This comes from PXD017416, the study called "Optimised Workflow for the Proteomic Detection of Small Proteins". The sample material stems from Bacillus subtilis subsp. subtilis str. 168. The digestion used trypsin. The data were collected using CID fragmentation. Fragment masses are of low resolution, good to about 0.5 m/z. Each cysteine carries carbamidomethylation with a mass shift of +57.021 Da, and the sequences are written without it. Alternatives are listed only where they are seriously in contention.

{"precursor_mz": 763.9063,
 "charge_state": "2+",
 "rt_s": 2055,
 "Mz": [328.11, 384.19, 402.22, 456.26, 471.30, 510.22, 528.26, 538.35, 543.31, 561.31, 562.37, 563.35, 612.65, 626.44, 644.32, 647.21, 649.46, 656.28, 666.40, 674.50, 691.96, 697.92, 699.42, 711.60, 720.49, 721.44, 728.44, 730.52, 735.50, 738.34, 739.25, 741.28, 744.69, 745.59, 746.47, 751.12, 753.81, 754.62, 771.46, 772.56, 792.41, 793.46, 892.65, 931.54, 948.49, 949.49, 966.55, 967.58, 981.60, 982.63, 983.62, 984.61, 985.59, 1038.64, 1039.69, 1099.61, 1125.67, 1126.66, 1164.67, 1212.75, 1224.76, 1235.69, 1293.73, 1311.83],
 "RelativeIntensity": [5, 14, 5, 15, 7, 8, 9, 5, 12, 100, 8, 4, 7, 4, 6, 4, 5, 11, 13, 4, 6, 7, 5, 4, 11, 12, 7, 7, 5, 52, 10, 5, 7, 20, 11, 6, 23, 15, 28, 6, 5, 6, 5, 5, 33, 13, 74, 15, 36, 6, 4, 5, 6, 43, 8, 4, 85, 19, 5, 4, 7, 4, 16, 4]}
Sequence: SGASVSGPIPLPTEKS - confident, 99%
Mods: none
Precursor mass error: -0.5 ppm
Bond coverage: 12 of 15
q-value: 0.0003
From protein: Small ribosomal subunit protein uS10 (rpsJ, P21471)
Position in protein: 32-47
Protein's organism: Bacillus subtilis
Measured neutral mass: 1525.798 Da
Peptide ends: one end was not made by the enzyme
Ions assigned: b5-H2O at 384.19 | b5 at 402.22 | b6-H2O at 471.30 | b7-H2O at 528.26 | y5-H2O at 543.31 | y5 at 561.31 | y5 iso1 at 562.37 | y13++ or y6-H2O at 656.28 | y6 at 674.50 | y14++ at 691.96 | y15++ at 720.49 | a9 at 728.44 | b9-H2O at 738.34 | b9-H2O iso1 at 739.25 | y7 at 771.46 | y7 iso1 at 772.56 | b11-H2O at 948.49 | b11-H2O iso1 at 949.49 | b11 at 966.55 | b11 iso1 at 967.58 | y9 at 981.60 | y9 iso1 at 982.63 | y10 at 1038.64 | y10 iso1 at 1039.69 | y11 at 1125.67 | y11 iso1 at 1126.66 | b13 at 1164.67 | y12 at 1224.76 | b14 at 1293.73 | y13 at 1311.83